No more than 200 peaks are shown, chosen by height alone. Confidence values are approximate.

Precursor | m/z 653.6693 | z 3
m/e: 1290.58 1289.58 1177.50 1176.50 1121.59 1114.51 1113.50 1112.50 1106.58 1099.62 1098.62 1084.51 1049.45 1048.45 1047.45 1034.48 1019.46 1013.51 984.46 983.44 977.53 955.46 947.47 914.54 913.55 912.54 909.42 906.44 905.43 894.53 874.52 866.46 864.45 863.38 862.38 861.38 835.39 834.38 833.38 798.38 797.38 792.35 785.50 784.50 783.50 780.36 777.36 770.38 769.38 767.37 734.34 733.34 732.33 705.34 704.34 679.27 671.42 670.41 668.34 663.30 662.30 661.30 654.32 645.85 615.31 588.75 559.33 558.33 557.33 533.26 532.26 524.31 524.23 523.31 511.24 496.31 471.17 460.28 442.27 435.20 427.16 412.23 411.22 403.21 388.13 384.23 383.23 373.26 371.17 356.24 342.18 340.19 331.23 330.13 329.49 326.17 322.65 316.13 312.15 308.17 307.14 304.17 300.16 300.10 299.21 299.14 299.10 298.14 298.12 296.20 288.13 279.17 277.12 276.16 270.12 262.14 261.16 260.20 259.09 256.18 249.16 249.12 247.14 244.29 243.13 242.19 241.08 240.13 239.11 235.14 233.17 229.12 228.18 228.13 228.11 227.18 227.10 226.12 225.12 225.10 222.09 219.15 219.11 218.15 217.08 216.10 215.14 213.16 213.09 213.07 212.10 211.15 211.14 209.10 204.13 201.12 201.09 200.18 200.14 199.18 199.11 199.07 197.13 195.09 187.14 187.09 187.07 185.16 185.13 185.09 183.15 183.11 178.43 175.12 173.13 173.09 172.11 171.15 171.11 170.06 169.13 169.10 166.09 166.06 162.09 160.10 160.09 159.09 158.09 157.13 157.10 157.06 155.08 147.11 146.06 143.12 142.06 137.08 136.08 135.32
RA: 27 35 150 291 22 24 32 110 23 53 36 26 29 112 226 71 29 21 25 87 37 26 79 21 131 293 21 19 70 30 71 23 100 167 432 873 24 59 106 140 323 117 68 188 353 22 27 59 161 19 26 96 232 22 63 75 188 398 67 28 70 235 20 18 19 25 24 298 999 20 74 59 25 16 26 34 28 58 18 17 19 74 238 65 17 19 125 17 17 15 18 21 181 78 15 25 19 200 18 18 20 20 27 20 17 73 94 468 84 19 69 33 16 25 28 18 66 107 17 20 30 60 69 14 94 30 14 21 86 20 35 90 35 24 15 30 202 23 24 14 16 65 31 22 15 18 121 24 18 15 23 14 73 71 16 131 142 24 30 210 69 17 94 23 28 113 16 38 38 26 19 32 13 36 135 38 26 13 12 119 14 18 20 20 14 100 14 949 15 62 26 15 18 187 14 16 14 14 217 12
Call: RVM[Oxidation]EEAEWEILPEAIK
Confidence in the match: 99%
Molecular formula: C87H139N21O28S; Monoisotopic mass: 1957.9819 Da; Precursor error: +2.1 ppm; Matched intensity: 72%; Organism: Acetivibrio thermocellus; Precursor neutral mass: 1957.986 Da; Order not fixed by the main ion series: R1-V2
Explained peaks:
147.11	y(1)
260.20	y(2)
331.23	y(3)
460.28	y(4)
557.33	y(5)
279.17	y(5)++
670.41	y(6)
783.50	y(7)
912.54	y(8)
1098.62	y(9)
256.18	b(2)
403.21	b(3)
532.26	b(4)
661.30	b(5)
732.33	b(6)
861.38	b(7)
1047.45	b(8)
524.23	b(8)++
1176.50	b(9)
588.75	b(9)++
1289.58	b(10)
242.19	y(2)-H2O
442.27	y(4)-H2O
894.53	y(8)-H2O
668.34	b(6)-CH4SO
797.38	b(7)-CH4SO
1112.50	b(9)-CH4SO
228.18	a(2)
704.34	a(6)
833.38	a(7)
1019.46	a(8)
157.13	int(AI-CO)
173.09	int(EA-CO)
183.15	int(LP-CO)
185.13	int(AI)
199.11	int(PE-CO)
199.18	int(IL-CO)
201.09	int(EA)
211.14	int(LP)
215.14	int(EI-CO)
225.12	int(EI-H2O)
227.10	int(PE)
227.18	int(IL)
241.08	int(EE-H2O)
243.13	int(EI)
259.09	int(EE)
288.13	int(EW-CO)
298.12	int(EW-H2O)
298.14	int(PEA)
316.13	int(EW)
330.13	int(EEA)
340.19	int(LPE)
411.22	int(LPEA)
159.09	imm. W
160.10	imm. W isotope
200.18	int(IL-CO) isotope
228.11	int(PE) isotope
299.14	int(PEA) isotope
412.23	int(LPEA) isotope
533.26	b(4) isotope
558.33	y(5) isotope
559.33	y(5) 2nd isotope
662.30	b(5) isotope
663.30	b(5) 2nd isotope
671.42	y(6) isotope
705.34	a(6) isotope
733.34	b(6) isotope
734.34	b(6) 2nd isotope
784.50	y(7) isotope
785.50	y(7) 2nd isotope
798.38	b(7)-CH4SO isotope
834.38	a(7) isotope
835.39	a(7) 2nd isotope
862.38	b(7) isotope
863.38	b(7) 2nd isotope
913.55	y(8) isotope
914.54	y(8) 2nd isotope
1048.45	b(8) isotope
1049.45	b(8) 2nd isotope
1113.50	b(9)-CH4SO isotope
1114.51	b(9)-CH4SO 2nd isotope
1177.50	b(9) isotope
1290.58	b(10) isotope

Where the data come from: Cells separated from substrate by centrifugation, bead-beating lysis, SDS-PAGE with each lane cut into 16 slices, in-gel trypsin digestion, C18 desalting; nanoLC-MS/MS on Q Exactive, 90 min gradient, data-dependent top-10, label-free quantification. Sample conditions: organism: SEM1b microbial consortium (Ruminiclostridium thermocellum, Coprothermobacter proteolyticus, Methanothermobacter thermautotrophicus and others); material: cells from culture; medium: spruce cellulose medium; time: 13 h. The sample was digested using trypsin. Instrument: Q Exactive (fragmentation by HCD).